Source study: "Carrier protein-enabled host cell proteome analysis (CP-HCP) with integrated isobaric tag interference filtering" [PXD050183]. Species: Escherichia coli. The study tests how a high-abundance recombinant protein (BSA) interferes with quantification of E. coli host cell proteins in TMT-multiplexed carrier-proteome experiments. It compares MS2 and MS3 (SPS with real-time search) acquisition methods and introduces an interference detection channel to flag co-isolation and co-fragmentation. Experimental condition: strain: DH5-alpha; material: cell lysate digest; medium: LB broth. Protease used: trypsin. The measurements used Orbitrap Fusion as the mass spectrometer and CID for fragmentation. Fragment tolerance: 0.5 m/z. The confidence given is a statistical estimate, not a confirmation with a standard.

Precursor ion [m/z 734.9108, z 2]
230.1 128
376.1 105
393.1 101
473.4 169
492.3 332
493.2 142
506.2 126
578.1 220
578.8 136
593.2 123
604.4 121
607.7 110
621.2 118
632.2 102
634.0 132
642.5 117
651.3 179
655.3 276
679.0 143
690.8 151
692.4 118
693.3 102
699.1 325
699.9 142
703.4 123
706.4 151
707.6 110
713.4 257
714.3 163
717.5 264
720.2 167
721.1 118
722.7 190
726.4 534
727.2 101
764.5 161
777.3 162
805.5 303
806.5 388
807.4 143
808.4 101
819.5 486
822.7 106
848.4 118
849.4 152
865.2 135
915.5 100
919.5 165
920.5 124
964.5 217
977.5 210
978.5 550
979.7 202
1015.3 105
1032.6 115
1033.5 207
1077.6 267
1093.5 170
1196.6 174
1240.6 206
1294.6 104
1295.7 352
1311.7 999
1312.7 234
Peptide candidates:
- [TMT6plex]-FDEAIINYVR | 0.90
Mods: a TMT 6/10/11-plex tag on the N-terminus
Precursor error: +9.9 ppm
Intensity explained: 19%
Organism: Escherichia coli
Precursor neutral mass: 1467.807 Da
Annotated peaks:
  492.3 b2
  493.2 b2 M+1
  593.2 a3
  621.2 b3
  692.4 b4
  726.4 p-H2O^2
  777.3 y6
  805.5 b5
  848.4 y7
  977.5 y8
  1032.6 b7
  1294.6 b9